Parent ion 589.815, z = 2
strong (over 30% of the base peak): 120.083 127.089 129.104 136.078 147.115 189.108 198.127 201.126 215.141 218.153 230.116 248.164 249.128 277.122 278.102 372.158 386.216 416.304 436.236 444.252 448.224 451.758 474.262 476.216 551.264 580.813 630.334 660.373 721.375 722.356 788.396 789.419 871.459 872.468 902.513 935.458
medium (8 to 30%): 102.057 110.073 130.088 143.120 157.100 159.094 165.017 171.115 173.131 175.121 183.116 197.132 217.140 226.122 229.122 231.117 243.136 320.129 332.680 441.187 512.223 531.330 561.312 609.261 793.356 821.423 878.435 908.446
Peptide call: EFLEEDLRK (prob. 99%)
Elemental formula: C52H83N13O18
Explained intensity: 28%
Backbone bonds with an ion: 6 of 8
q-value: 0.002
Protein: Ktr system potassium uptake protein D (ktrD, A0A1D2K2F8)
Protein positions: 348-356
Organism: Brochothrix thermosphacta
Measured neutral mass: 1177.615 Da
Explained peaks: 102.057 -> a1; 120.083 -> imm. F; 129.104 -> y1-H2O; 130.088 -> y1-NH3; 147.115 -> y1; 249.128 -> a2; 277.122 -> b2; 416.304 -> y3; 451.758 -> y7^2; 531.330 -> y4; 580.813 -> p-H2O^2; 660.373 -> y5; 789.419 -> y6; 902.513 -> y7

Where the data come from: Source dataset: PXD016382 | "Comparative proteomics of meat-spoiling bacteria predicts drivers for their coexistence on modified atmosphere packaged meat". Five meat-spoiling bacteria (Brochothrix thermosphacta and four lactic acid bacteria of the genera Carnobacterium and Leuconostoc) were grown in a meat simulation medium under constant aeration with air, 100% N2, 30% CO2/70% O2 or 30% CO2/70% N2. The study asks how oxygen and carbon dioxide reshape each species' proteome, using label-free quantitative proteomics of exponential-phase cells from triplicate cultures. The proteins underwent trypsin digestion. Mass spectrometer: Q Exactive HF-X. Fragmentation method: HCD.